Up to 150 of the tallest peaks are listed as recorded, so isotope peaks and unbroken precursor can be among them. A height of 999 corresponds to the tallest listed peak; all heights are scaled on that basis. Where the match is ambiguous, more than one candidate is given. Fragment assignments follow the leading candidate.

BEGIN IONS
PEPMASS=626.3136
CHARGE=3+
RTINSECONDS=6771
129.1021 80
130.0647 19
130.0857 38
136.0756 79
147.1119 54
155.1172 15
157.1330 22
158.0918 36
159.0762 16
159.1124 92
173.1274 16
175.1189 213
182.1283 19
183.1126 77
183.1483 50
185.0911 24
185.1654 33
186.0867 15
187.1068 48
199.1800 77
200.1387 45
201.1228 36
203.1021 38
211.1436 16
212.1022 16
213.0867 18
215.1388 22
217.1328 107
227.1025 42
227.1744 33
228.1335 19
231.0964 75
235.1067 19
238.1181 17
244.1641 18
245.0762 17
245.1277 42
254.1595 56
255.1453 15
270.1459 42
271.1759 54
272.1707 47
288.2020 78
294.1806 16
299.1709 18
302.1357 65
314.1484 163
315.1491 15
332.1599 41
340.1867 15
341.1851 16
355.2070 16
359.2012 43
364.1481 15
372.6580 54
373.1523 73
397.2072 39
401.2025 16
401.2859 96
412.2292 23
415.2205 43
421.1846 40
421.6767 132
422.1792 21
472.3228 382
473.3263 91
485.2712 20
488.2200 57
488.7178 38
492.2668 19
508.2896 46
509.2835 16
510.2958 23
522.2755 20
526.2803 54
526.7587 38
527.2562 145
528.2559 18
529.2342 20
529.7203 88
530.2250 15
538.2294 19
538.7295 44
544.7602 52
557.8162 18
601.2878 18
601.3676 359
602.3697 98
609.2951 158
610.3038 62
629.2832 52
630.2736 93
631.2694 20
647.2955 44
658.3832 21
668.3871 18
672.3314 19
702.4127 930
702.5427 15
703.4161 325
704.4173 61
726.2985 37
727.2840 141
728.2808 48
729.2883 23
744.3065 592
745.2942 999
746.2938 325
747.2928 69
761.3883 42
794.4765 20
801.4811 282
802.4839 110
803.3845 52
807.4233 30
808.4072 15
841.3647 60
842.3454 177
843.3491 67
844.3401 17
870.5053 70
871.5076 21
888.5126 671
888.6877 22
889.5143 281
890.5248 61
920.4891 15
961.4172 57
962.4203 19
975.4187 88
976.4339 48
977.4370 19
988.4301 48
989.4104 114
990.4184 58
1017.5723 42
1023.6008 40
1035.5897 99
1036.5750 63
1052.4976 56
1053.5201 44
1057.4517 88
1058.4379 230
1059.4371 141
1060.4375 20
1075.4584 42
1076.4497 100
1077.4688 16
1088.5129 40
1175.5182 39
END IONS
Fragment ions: y1 = 175.1189 | y2 = 288.2020 | y3 = 401.2859 | y4 = 472.3228 | y5 = 601.3676 | y6 = 702.4127 | y7 = 801.4811 | y8 = 888.5126 | y9 = 1035.5897 | b2 = 254.1595 | b4 = 412.2292 | b5 = 527.2562 | b6 = 630.2736 | b7 = 745.2942 | b7++ = 373.1523 | b8 = 842.3454 | b8++ = 421.6767 | b9 = 989.4104 | b10 = 1076.4497 | b10++ = 538.7295 | b11 = 1175.5182 | y1-NH3 = 158.0918 | y2-NH3 = 271.1759 | y8-H2O = 870.5053 | y9-H2O = 1017.5723 | y9-H2O++ = 509.2835 | y10-H2O++ = 557.8162 | y15-H2O++ = 803.3845 | b7-H2O = 727.2840 | b7-H2O++ = 364.1481 | b10-H2O = 1058.4379 | b10-H2O++ = 529.7203 | a9 = 961.4172 | int. SA = 159.0762 | int. SV-CO = 159.1124 | int. VT-CO = 173.1274 | int. VT-H2O = 183.1126 | int. PS = 185.0911 | int. SV = 187.1068 | int. LI-CO = 199.1800 | int. VT = 201.1228 | int. TE-CO = 203.1021 | int. DP = 213.0867 | int. PF-CO = 217.1328 | int. LI = 227.1744 | int. TE = 231.0964 | int. FS = 235.1067 | int. PF = 245.1277 | int. TEA = 302.1357 | int. PFS-H2O = 314.1484 | int. PFS = 332.1599 | int. VTEA = 401.2025 | int. TEAL = 415.2205 | int. PFS-H2O isotope = 315.1491 | b8++ isotope = 422.1792 | y4 isotope = 473.3263 | b5 isotope = 528.2559 | b10-H2O++ isotope = 530.2250 | y5 isotope = 602.3697 | y6 isotope = 703.4161 | y6 2nd isotope = 704.4173 | b7-H2O isotope = 728.2808 | b7-H2O 2nd isotope = 729.2883 | b7 isotope = 746.2938 | b7 2nd isotope = 747.2928 | y7 isotope = 802.4839 | b8 isotope = 843.3491 | y8-H2O isotope = 871.5076 | y8 isotope = 889.5143 | y8 2nd isotope = 890.5248 | a9 isotope = 962.4203 | b9 isotope = 990.4184 | b10-H2O isotope = 1059.4371 | b10-H2O 2nd isotope = 1060.4375
Suggested sequence: RPSAN[Deamidated]CDPFSVTEALIR [probable]
Error: +2.2 ppm | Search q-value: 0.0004 | Source protein: Glutamine synthetase (GLUL, P15104) | Protein's organism: Homo sapiens | Stretches of unproven order: R1-P2, S3-A4

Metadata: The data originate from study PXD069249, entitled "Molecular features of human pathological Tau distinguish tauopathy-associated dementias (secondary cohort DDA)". Sample organism: Homo sapiens. Pathological Tau was isolated from post-mortem brain tissue of people with different tauopathies to find disease-specific molecular features. This subset compares progressive supranuclear palsy, corticobasal degeneration and Pick's disease in one brain region (Brodmann area 39). Sample conditions: material: brain tissue, Brodmann area 39; extract: sarkosyl-insoluble fraction; clinical group: progressive supranuclear palsy. Digestion of the proteins employed trypsin. How were the spectra acquired? On Q Exactive HF, using HCD.